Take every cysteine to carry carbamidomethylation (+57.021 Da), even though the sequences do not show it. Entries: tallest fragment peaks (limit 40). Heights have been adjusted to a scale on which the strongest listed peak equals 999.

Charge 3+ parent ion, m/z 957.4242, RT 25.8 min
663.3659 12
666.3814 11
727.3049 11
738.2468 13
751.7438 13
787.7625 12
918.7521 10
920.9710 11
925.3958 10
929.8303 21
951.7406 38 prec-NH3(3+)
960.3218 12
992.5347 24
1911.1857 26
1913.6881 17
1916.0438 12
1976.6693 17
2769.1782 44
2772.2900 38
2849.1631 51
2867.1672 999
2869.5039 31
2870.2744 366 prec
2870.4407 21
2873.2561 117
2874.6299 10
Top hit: KHIKEEPLSEEEPCTS[Phospho]TAIAS[Phospho]PEK (0.15) or KHIKEEPLSEEEPCTST[Phospho]AIAS[Phospho]PEK (0.10) or KHIKEEPLSEEEPCT[Phospho]STAIAS[Phospho]PEK (0.10) or KHIKEEPLS[Phospho]EEEPCTSTAIAS[Phospho]PEK (0.10)
Too few site-determining ions to place the modification firmly.
Neutral mass: 2869.251 Da

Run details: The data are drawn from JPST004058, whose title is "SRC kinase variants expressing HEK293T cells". Taxonomy: Homo sapiens. The sample: strain: HEK293T; material: cell lysate; extract: TiO2 phosphopeptide enrichment. Proteins were proteolysed with trypsin.